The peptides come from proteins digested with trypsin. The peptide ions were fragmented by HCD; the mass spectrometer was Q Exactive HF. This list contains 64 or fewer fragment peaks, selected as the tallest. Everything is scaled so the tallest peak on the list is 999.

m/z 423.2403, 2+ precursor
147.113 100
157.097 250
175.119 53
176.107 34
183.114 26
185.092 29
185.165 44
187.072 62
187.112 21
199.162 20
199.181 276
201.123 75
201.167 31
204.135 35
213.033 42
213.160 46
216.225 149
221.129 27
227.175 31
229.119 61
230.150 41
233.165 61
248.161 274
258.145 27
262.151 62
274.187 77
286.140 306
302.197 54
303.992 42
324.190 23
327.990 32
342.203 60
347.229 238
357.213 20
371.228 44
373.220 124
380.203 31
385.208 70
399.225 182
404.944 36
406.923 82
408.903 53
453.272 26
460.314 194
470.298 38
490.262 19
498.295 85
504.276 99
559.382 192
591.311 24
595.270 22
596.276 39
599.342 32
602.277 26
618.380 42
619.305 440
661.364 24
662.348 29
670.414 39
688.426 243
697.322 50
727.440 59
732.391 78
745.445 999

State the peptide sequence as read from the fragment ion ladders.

The precursor appears at m/z 423.2403 with charge 2+; its neutral mass is 844.466 Da.

Series: y; read from: C-terminus; start: water plus a proton (19.018):
y1 175.119: +156.101 = R
y2 274.187: +99.068 = V
y4 504.276: +230.089 = a gap, perhaps E + T, or M + V
y5 619.305: +115.029 = D
y6 732.391: +113.086 = L/I
Subtracting the last y ion from MH+: 113.08 = L/I

b ions in order from the N-terminus, measured from a proton (1.007):
b2 227.175: +226.168 = perhaps L/I + L/I
b3 342.203: +115.028 = D

Reading, N- to C-terminus: LLD<230.089>VR (unresolved stretches are given as masses). L = Leu or Ile.

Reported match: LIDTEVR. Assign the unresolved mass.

230.089: TE, 230.090 by calculation
Calculated mass 844.465 Da; observed 844.466 Da.

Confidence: 0.90
Labelled peaks: 175.119 y1, 199.181 a2, 227.175 b2, 274.187 y2, 324.190 b3-H2O, 342.203 b3, 504.276 y4, 602.277 y5-NH3, 619.305 y5, 732.391 y6